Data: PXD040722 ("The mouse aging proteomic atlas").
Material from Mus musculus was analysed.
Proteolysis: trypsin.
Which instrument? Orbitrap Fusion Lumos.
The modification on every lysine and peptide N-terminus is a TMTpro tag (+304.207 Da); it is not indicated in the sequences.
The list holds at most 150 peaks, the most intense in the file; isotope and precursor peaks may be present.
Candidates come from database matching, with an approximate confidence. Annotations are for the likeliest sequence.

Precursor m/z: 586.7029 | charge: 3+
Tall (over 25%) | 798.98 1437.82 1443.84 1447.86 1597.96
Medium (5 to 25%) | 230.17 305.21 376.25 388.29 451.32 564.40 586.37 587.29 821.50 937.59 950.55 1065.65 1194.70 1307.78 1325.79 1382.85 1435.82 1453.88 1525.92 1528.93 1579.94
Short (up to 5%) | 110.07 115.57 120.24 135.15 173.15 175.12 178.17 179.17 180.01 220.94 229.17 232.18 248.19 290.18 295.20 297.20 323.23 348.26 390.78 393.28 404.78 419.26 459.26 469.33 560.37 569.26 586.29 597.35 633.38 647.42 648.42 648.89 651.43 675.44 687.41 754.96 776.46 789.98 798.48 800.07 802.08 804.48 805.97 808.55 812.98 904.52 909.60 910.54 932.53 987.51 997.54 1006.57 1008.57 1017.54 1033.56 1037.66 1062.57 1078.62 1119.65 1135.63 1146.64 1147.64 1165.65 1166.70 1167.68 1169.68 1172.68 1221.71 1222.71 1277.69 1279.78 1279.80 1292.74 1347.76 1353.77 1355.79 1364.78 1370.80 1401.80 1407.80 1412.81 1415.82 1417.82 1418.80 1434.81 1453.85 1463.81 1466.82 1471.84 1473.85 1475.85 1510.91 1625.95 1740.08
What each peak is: y1 451.32 | y2 564.40 | y4 821.50 | y5 950.55 | y6 1382.85 | b1 376.25 | b2 808.55 | b2++ 404.78 | b3 937.59 | b4 1065.65 | b5 1194.70 | b6 1307.78 | y3-H2O 675.44 | y4-NH3 804.48 | y5-H2O 932.53 | a1 348.26 | a3 909.60 | a4 1037.66 | a5 1166.70 | a6 1279.78 | whole tag 305.21 | reporter ion 135.15
Shortlist:
1) AKEQELK: 0.98
Modified residues: only the fixed ones
Chemical formula: C60[13C]21H139N13[15N]6O22
Theoretical neutral mass: 1757.0869 Da
Precursor mass error: +0.0 ppm
Matched intensity: 24%
Bonds covered: 6 of 6
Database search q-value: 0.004
Protein: Titin (Ttn, A2ASS6)
Residues: 485-491
Organism: Mus musculus